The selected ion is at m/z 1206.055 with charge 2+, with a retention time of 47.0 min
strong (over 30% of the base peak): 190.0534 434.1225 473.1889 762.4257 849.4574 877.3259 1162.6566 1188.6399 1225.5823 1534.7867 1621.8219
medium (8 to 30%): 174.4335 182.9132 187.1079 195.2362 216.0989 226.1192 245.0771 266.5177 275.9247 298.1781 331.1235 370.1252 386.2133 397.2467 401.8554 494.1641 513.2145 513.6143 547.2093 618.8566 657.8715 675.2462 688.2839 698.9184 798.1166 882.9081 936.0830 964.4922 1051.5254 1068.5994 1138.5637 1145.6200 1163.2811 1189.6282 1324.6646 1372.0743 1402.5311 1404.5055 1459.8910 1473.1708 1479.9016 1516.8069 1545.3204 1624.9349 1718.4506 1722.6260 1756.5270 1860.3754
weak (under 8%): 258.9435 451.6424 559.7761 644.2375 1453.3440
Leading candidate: [Acetyl]-M[Oxidation]EDLDQSPLVSSSDSPPRPQPA
Match confidence: 0.99
Close rivals: none close
Modifications: acetylation on the N-terminus and oxidation on M1
Elemental formula: C100H159N27O40S
Share of listed intensity explained: 60%
Cleavages seen: 12 of 21
From protein: Reticulon-4 (RTN4, Q9NQC3)
Protein positions: 1-22
Species: Homo sapiens
What each peak is: y2 (187.1079) | b1 (190.0534) | internal QS (216.0989) | internal PQ (226.1192) | internal ED (245.0771) | internal SPL (298.1781) | internal DQS (331.1235) | b3-CH4SO (370.1252) | internal SPLV (397.2467) | b3 (434.1225) | internal EDLD (473.1889) | b4 (547.2093) | y7 (762.4257) | y8 (849.4574) | b7 (877.3259) | y9 (964.4922) | y10 (1051.5254) | y12 (1225.5823) | y13 (1324.6646) | y15 (1534.7867) | y16 (1621.8219)

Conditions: Organism of origin: Homo sapiens. Conditions of this sample: clinical group: histologically normal; time: adult; material: monocytes; extract: basic reversed-phase peptide fractionation; method: basic reversed-phase fractionation, LTQ Orbitrap Elite; fraction: 20. Which fragmentation method? HCD.